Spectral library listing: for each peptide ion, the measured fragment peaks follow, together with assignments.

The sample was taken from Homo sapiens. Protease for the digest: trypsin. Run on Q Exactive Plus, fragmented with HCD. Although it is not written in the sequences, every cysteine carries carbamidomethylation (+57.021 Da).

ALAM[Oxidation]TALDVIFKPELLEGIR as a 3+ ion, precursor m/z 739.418
102.949:0.048
110.071:0.104
120.081:0.128 immonium F
129.102:0.392
136.076:0.131
138.055:0.206
143.118:0.056
145.097:0.079 TA-CO internal
147.113:0.051
155.081:0.066 TA-H2O internal
157.133:0.644 a2
159.091:0.057
173.092:0.128 TA internal
175.119:0.082 y1
185.128:0.484 b2
199.181:0.035
202.053:0.077
215.102:0.036 DV internal
219.080:0.134 AM[Oxidation] internal
248.160:0.045
249.090:0.066 M[Oxidation]T internal
256.165:0.196 b3
276.170:0.158 FK internal
300.156:0.062 ALD internal
302.117:0.069 AM[Oxidation]T-H2O internal
308.171:0.065
320.126:0.085 AM[Oxidation]T internal
328.187:0.106 LDV internal
345.224:0.121 y3
355.208:0.050
373.153:0.054
399.222:0.072 ALDV internal
401.202:0.081 TALD internal
403.201:0.041 b4
463.769:0.076 y8++
482.261:0.047
486.238:0.036 b5-H2O
500.270:0.057
527.822:0.064
559.775:0.044
587.349:0.049 y5
657.890:0.049 y11++
700.436:0.091 y6
707.429:0.103 y12++
764.939:0.110 y13++
783.450:0.123
794.401:0.037
821.478:0.091 y14++
857.001:0.120 y15++
907.526:0.157 y16++
926.529:1.000 y8
949.037:0.045 y17-CH4SO++
981.042:0.036 y17++
984.560:0.077 y18-CH4SO++
986.591:0.042
1016.555:0.039 y18++
1017.070:0.041
1054.627:0.229 y9
1059.600:0.107
1173.638:0.037
1201.692:0.357 y10
1314.777:0.175 y11
1413.846:0.057 y12
1528.862:0.060 y13
Reliability: 0.99

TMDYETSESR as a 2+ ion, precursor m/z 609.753
101.071:0.110
101.108:0.066
102.055:0.100 immonium E
104.053:0.059 immonium M
108.607:0.045
109.602:0.043
110.072:0.047
113.071:0.058
115.087:0.105
129.102:0.958
130.086:0.046
136.076:0.182 immonium Y
143.081:0.219
147.113:0.079
157.097:1.000
159.076:0.054
169.097:0.050
173.092:0.062
175.119:0.328 y1
185.165:0.065
197.165:0.121
201.087:0.118
205.100:0.815 a2
214.118:0.098
215.139:0.044
224.175:0.070
233.095:0.202 b2
242.186:0.101
247.074:0.081
251.102:0.141
262.151:0.242 y2
270.109:0.060
279.097:0.057
288.118:0.073
304.161:0.185
348.122:0.288 b3
433.199:0.054
478.226:0.123 y4
517.309:0.044
537.225:0.057
562.246:0.106 y5-NH3
579.273:0.404 y5
588.345:0.140
600.817:0.044
601.308:0.096
675.330:0.120
690.309:0.088 y6-H2O
708.315:0.365 y6
717.388:0.122
718.382:0.055
788.427:0.130
803.390:0.074
827.351:0.043
871.378:0.447 y7
875.459:0.246
890.419:0.180
959.447:0.063
968.392:0.087 y8-H2O
969.381:0.056 y8-NH3
977.452:0.887
986.403:0.896 y8
1004.495:0.096
1075.540:0.054
1090.536:0.398
Reliability: 0.99

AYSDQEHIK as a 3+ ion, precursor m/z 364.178
101.071:0.057 immonium Q
102.055:0.099 immonium E
104.053:0.065
110.071:0.174 immonium H
112.087:0.039
115.051:0.038
115.087:0.029
116.071:0.031
119.049:0.034
120.081:0.047
129.066:0.034
129.102:0.129 y1-H2O
130.086:0.088 y1-NH3
136.076:1.000 immonium Y
147.113:0.125 y1
157.061:0.115
157.108:0.032
158.092:0.045
175.071:0.069 SD-CO internal
175.119:0.235
203.066:0.065 SD internal
207.113:0.318 a2
223.108:0.045 YS-CO internal
223.155:0.034 HI-CO internal
251.102:0.048 YS internal
251.150:0.049 HI internal
253.166:0.120
260.197:0.062 y2
267.109:0.044 EH internal
269.124:0.030
270.192:0.053
272.172:0.054
286.151:0.076
304.161:0.169
319.169:0.086 y5-NH3++
371.239:0.035
378.140:0.065
380.192:0.033 EHI internal
395.166:0.040 QEH internal
397.256:0.072 y3
399.233:0.039
416.262:0.055
422.572:0.031
422.906:0.032
435.201:0.175
462.702:0.042
463.204:0.045
471.708:0.058
480.215:0.037
480.714:0.041
489.228:0.041
510.194:0.040 DQEH internal
526.298:0.055 y4
527.294:0.073
546.233:0.044
564.246:0.049
597.224:0.055
628.341:0.035
637.331:0.082 y5-NH3
654.357:0.063 y5
656.338:0.034
675.278:0.030
769.387:0.054 y6
856.417:0.052 y7
Reliability: 0.99